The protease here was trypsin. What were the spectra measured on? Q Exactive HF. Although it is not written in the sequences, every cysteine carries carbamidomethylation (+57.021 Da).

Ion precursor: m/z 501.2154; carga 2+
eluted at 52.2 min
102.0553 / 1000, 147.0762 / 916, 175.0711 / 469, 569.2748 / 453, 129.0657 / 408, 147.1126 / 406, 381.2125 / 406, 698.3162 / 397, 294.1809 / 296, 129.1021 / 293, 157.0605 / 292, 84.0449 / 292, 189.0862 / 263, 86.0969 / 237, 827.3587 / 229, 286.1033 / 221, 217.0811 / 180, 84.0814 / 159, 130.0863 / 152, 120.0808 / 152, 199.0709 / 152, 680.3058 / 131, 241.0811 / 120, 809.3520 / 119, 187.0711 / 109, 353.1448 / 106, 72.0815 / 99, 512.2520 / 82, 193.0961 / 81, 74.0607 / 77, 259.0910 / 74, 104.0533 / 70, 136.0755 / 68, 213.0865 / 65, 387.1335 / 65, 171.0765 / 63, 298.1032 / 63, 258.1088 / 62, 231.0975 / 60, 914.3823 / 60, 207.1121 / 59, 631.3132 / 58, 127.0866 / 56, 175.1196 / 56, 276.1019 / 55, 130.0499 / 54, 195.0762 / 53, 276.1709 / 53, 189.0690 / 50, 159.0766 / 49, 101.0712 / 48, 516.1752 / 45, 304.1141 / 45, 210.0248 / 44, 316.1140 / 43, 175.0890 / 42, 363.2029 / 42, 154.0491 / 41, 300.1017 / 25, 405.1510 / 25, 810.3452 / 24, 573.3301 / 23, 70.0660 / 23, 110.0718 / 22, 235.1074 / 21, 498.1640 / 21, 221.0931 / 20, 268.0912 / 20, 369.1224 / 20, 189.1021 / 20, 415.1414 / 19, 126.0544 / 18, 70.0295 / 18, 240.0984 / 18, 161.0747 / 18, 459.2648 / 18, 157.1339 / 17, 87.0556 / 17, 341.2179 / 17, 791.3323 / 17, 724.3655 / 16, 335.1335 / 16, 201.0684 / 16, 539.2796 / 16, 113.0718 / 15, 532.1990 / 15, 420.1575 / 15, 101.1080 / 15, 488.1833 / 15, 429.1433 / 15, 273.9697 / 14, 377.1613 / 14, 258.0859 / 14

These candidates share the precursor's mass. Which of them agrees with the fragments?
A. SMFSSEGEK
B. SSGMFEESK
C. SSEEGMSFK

Option C, SSEEGMSFK. The number of matched b and y ions is 2 for A, 4 for B and 10 for C.

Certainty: very strong
Annotation:
- 84.0449: immonium E-18
- 84.0814: immonium K-17
- 101.1080: immonium K
- 102.0553: immonium E
- 104.0533: immonium M
- 120.0808: immonium F
- 129.1021: y1-18
- 130.0863: y1-17
- 147.0762: a2
- 147.1126: y1
- 157.0605: b2-18
- 159.0766: EG-28 internal
- 161.0747: GM-28 internal
- 175.0711: b2
- 187.0711: EG internal
- 189.0690: GM internal
- 189.0862: SE-28 internal
- 199.0709: SE-18 internal
- 207.1121: SF-28 internal
- 217.0811: SE internal
- 231.0975: EE-28 internal
- 235.1074: SF internal
- 241.0811: EE-18 internal
- 259.0910: EE internal
- 276.1019: GMS internal
- 276.1709: y2-18
- 286.1033: b3-18
- 294.1809: y2
- 298.1032: EEG-18 internal
- 304.1141: b3
- 316.1140: EEG internal
- 363.2029: y3-18
- 381.2125: y3
- 415.1414: b4-18
- 512.2520: y4
- 569.2748: y5
- 680.3058: y6-18
- 698.3162: y6
- 809.3520: y7-18
- 827.3587: y7
- 914.3823: y8